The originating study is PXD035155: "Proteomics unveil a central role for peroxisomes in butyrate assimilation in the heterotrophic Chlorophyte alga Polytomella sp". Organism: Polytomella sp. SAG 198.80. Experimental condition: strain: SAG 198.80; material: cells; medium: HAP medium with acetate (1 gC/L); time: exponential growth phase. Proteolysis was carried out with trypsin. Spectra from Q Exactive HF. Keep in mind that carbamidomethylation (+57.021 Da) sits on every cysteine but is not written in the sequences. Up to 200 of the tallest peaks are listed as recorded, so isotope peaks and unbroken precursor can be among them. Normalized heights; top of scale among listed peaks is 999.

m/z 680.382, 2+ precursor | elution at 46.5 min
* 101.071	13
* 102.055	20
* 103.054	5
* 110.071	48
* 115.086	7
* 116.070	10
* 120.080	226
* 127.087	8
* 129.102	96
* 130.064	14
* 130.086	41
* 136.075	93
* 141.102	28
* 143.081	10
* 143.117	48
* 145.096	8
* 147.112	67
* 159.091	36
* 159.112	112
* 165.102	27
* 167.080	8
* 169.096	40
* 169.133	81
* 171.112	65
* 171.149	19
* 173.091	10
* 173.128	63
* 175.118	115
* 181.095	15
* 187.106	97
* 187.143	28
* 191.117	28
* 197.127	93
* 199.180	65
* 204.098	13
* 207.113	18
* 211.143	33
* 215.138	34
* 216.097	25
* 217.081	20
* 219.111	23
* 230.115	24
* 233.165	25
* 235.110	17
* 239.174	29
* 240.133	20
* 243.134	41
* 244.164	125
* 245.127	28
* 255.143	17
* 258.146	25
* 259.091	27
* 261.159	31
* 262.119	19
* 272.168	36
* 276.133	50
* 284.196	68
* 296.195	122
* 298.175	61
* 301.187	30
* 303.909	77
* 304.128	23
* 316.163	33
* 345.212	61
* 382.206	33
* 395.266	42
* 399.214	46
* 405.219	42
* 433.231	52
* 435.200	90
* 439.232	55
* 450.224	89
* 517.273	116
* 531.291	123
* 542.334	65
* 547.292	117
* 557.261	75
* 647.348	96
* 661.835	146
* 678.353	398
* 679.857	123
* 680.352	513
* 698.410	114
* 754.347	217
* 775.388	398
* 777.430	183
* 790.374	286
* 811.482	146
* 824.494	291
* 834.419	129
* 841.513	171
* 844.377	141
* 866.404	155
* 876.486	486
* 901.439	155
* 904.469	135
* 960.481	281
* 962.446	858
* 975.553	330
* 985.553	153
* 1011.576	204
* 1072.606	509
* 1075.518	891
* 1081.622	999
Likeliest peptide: SVTPVVVFWTPK
How sure: near certain
Mods: none
Chemical formula: C67H102N14O16
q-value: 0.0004
Source protein: Uncharacterized protein (PPAR00522_LOCUS19704, A0A7S0YQS8)
Protein positions: 105-116
Precursor neutral mass: 1358.749 Da
Fragment ions:
- 120.080: imm F
- 129.102: y1-H2O+
- 130.086: y1-NH3+
- 147.112: y1+
- 159.091: imm W
- 159.112: a2+
- 169.096: b2-H2O+
- 187.106: b2+
- 244.164: y2+
- 296.195: int. PVV
- 298.175: int. VTP
- 345.212: y3+
- 395.266: int. PVVV
- 435.200: int. FWT
- 531.291: y4+
- 542.334: int. PVVVF
- 678.353: y5+
- 777.430: y6+
- 811.482: b8-H2O+
- 876.486: y7+
- 975.553: y8+
- 1072.606: y9+